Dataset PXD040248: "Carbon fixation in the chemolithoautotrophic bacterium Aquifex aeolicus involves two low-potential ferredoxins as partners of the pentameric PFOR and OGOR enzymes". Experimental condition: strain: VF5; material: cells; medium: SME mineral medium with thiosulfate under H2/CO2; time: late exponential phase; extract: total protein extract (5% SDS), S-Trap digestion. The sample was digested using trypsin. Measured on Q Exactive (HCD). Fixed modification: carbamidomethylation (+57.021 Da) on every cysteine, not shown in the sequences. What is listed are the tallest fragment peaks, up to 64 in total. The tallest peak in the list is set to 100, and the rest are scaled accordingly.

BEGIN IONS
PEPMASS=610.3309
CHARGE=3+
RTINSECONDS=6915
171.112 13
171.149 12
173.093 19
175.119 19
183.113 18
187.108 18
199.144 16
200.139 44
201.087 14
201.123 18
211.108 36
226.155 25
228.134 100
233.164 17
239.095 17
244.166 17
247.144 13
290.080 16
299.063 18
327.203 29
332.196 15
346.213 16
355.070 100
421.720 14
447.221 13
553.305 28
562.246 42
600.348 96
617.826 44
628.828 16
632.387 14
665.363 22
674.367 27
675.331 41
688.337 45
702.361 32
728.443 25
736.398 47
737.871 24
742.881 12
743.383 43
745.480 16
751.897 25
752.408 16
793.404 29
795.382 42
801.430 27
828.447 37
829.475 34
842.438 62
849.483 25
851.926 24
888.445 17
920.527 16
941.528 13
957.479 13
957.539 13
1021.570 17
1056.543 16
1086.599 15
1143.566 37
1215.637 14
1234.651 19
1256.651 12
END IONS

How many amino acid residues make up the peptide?
It has 16 residues.

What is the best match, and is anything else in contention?
VQVVFISVDPERDTPK - high, 99%

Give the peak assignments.
y2: 244.166
y7: 842.438
y7^2+: 421.720
y10: 1143.566
y11: 1256.651
y11^2+: 628.828
y12^2+: 702.361
y13^2+: 751.897
y14^2+: 801.430
b2: 228.134
b3: 327.203
y13-NH3^2+: 743.383
b2-NH3: 211.108
a2: 200.139
internal-VVF: 346.213
Further peaks fit a co-eluting peptide: KPHVGILSTGDEILDVCEEQTKPSQIR, charge 5, m/z 610.72; its peaks: y1 175.119, b2 226.155, y5 600.348, b6 632.387, y6 728.443, y10 1215.637, b12 1234.651